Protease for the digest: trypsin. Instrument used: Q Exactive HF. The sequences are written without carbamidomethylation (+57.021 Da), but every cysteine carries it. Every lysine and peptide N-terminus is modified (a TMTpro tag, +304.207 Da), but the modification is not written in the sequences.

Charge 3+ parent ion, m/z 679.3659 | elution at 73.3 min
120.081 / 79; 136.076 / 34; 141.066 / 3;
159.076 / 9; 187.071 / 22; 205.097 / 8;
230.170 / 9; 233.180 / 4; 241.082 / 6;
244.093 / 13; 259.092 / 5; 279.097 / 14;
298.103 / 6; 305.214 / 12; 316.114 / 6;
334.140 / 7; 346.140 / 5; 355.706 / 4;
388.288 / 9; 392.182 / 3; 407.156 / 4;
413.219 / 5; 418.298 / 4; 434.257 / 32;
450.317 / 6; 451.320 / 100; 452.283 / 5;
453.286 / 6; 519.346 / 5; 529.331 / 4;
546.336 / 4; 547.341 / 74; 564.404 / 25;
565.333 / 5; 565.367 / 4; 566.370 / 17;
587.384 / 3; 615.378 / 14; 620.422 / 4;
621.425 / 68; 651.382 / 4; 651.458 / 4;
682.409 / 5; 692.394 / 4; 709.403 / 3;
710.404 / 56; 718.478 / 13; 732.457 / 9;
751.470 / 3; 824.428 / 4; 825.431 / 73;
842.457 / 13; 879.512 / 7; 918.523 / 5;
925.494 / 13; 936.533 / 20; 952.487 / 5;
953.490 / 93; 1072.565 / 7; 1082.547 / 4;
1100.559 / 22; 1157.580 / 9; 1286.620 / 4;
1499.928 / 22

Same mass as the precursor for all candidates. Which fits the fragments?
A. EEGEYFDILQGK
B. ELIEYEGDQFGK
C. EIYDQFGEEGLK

C (EIYDQFGEEGLK). Per candidate, the matched b and y ions number 2 for A, 3 for B and 13 for C.

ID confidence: confident, 99%
Marked peaks:
120.081 → imm F
136.076 → imm Y
159.076 → internal-GE-CO
187.071 → internal-GE
205.097 → internal-FG
241.082 → internal-EE-H2O
244.093 → internal-DQ
259.092 → internal-EE
279.097 → internal-YD
298.103 → internal-GEE-H2O
305.214 → whole tag
316.114 → internal-GEE
334.140 → internal-FGE
392.182 → internal-IYD
407.156 → internal-YDQ
434.257 → b1
451.320 → y1
519.346 → a2
529.331 → b2-H2O
547.341 → b2
564.404 → y2
621.425 → y3
682.409 → a3
692.394 → b3-H2O
710.404 → b3
732.457 → y4-H2O
825.431 → b4
879.512 → y5
918.523 → y6-H2O
925.494 → a5
936.533 → y6
953.490 → b5
1072.565 → a6
1082.547 → b6-H2O
1100.559 → b6
1157.580 → b7
1286.620 → b8